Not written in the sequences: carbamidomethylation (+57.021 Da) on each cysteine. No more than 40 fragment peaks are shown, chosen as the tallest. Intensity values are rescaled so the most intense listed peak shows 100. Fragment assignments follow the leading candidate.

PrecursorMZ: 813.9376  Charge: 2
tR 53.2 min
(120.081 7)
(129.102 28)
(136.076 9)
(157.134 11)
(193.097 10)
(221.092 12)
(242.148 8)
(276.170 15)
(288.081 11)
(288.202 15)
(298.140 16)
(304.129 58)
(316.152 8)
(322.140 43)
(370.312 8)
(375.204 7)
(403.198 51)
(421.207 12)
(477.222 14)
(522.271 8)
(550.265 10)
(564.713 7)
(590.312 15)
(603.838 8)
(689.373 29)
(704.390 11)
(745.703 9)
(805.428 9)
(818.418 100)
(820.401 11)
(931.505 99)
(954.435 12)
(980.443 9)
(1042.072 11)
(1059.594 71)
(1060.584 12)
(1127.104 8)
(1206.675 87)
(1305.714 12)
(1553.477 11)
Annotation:
477.222 → y4
590.312 → y5
689.373 → y6
818.418 → y7
931.505 → y8
1059.594 → y9
1206.675 → y10
603.838 → y10++
1305.714 → y11
221.092 → b2
322.140 → b3
421.207 → b4
304.129 → b3-H2O
403.198 → b4-H2O
550.265 → b5-H2O
193.097 → a2
805.428 → precursor-NH3++
276.170 → internal FK
120.081 → imm(F)
136.076 → imm(Y)
Top candidate: GYTVFKIEVLMNGR, probability 99%
PTMs: none
Share of listed intensity explained: 75%
Bonds covered: 9 of 13
Protein match: Sorting nexin-24 (SNX24, Q9Y343)
Position in protein: 18-31
Protein's organism: Homo sapiens
Precursor neutral mass: 1625.861 Da
Residues whose order the peaks leave open: G1-Y2, M11-R14

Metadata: Organism: Homo sapiens. Proteolysis was carried out with trypsin. MS2 fragmentation method: HCD.